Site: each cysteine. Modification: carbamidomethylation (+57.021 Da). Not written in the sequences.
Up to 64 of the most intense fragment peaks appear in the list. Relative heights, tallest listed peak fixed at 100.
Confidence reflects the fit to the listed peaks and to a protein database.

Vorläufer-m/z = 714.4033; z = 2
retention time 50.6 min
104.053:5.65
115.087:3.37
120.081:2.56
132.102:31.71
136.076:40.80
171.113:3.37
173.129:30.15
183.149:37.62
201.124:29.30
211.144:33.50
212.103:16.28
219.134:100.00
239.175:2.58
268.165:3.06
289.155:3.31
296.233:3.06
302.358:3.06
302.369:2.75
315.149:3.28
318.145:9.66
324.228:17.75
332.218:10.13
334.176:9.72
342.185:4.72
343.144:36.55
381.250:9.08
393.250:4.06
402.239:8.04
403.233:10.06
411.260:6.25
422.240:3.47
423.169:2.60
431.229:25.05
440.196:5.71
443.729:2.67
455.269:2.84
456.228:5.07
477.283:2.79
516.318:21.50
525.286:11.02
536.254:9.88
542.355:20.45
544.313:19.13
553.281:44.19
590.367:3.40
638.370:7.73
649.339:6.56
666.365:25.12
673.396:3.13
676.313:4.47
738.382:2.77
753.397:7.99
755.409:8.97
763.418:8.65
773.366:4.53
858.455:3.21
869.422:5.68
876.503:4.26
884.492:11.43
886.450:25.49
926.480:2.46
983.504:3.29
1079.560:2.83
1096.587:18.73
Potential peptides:
1) IGYPIPNMPIISL	99%
PTMs: none
Error: +1.8 ppm
Share of listed intensity explained: 81%
Source protein: UPF0422 protein lpg2959 (lpg2959, Q5ZRC3)
Position in protein: 170-182
Order not fixed by the main ion series: I1-G2, P6-N7
Fragment assignments: immonium M (104.05) | y1 (132.10) | immonium Y (136.08) | b2 (171.11) | int PI-CO (183.15) | y2-H2O (201.12) | int PI (211.14) | int PN (212.10) | y2 (219.13) | int GYP (318.15) | int PII (324.23) | y3 (332.22) | b3 (334.18) | int MPI (342.19) | int PNM (343.14) | a4 (403.23) | int PIIS (411.26) | int PIPN (422.24) | b4 (431.23) | int PNMP (440.20) | int MPII (455.27) | int IPNM (456.23) | a5 (516.32) | y5 (542.36) | b5 (544.31) | int PIPNM (553.28) | int PNMPII (666.37) | y6 (673.40) | b7-NH3 (738.38) | b7 (755.41) | a8 (858.46) | b8-NH3 (869.42) | y8 (884.49) | b8 (886.45) | b9 (983.50) | b10-NH3 (1079.56) | b10 (1096.59)

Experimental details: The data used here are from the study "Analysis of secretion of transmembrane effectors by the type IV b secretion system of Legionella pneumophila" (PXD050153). The origin of the sample is Legionella pneumophila. Protease used: trypsin. Data were collected with HCD fragmentation on Q Exactive.